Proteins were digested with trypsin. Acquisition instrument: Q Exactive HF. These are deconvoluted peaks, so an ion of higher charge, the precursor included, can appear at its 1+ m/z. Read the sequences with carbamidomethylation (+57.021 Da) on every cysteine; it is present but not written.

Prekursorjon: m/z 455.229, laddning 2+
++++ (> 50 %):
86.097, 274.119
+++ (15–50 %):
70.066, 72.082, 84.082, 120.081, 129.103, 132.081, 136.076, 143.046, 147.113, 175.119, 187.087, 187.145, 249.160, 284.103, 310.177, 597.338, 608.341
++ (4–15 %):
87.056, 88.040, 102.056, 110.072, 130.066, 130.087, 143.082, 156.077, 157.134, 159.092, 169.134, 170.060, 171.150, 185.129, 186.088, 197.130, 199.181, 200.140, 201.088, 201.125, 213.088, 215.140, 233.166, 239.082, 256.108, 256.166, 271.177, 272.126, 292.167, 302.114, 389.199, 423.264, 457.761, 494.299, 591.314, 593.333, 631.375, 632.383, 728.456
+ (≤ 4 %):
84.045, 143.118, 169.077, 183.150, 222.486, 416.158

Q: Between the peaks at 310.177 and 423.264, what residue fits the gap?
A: A difference of 113.087 is observed; it matches leucine or isoleucine (L/I), residue mass 113.084.

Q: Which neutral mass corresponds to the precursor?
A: Evaluating 2 × (m/z − 1.00728) gives 908.443 Da.

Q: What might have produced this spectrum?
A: DWNALYK
Est. probability: 99%

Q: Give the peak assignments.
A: 84.08 immonium K-NH3; 86.10 immonium L/I; 87.06 immonium N; 88.04 a1; 129.10 y1-H2O; 130.09 y1-NH3; 136.08 immonium Y; 147.11 y1; 157.13 int AL-CO; 159.09 immonium W; 185.13 int AL; 186.09 int NA; 274.12 a2; 284.10 b2-H2O; 292.17 y2-H2O; 302.11 b2; 310.18 y2; 389.20 y6-NH3++; 416.16 b3; 423.26 y3; 494.30 y4; 591.31 y5-NH3; 608.34 y5

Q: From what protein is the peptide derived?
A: Methyltransferase (SMACR_09788, A0A8S8ZBT3), residues 212 to 218 (not unique: other genes encoding it, 1).

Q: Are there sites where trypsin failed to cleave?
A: No missed cleavages.

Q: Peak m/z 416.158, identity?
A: m/z 416.158 is labelled b3, which refers to the first 3 residues (DWN), charge 1+.